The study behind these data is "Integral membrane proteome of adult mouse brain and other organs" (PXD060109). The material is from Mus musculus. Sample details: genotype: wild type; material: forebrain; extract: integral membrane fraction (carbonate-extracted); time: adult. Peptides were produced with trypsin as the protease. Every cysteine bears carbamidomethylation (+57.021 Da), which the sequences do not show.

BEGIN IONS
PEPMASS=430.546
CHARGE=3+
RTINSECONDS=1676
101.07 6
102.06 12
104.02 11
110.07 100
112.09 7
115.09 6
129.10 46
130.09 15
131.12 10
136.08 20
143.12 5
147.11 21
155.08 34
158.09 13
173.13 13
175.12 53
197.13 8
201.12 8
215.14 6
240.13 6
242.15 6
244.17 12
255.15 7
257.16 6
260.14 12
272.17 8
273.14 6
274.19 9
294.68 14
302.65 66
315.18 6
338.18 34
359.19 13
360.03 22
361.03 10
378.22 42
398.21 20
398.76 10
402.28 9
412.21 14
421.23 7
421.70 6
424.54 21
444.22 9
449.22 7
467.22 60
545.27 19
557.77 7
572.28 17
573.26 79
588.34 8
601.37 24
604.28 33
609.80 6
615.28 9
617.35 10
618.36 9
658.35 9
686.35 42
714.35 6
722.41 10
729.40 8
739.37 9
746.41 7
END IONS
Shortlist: {"ASREEIHEYR": 0.99}
Mods: none
Monoisotopic mass: 1288.6160 Da
Share of listed intensity explained: 55%
Protein match: Alpha-internexin (Ina, P46660)
Neutral mass: 1288.616 Da
Order taken from the database: S2-R3
Peak assignments:
| m/z | ion |
|---|---|
| 110.07 | Imm-H |
| 573.26 | b5 |
| 302.65 | y4++ |
| 467.22 | y3 |
| 175.12 | y1 |
| 686.35 | b6 |
| 338.18 | y2 |
| 604.28 | y4 |
| 424.54 | parent-H2O+++ |
| 136.08 | Imm-Y |
| 545.27 | a5 |
| 412.21 | b7++ |
| 359.19 | y5++ |
| 158.09 | b3++ |
| 102.06 | Imm-E |
| 658.35 | a6 |
| 444.22 | b4 |
| 112.09 | Imm-R-NH3 |
| 449.22 | y3-H2O |
| 557.77 | y8-NH3++ |
| 315.18 | b3 |
| 609.80 | y9++ |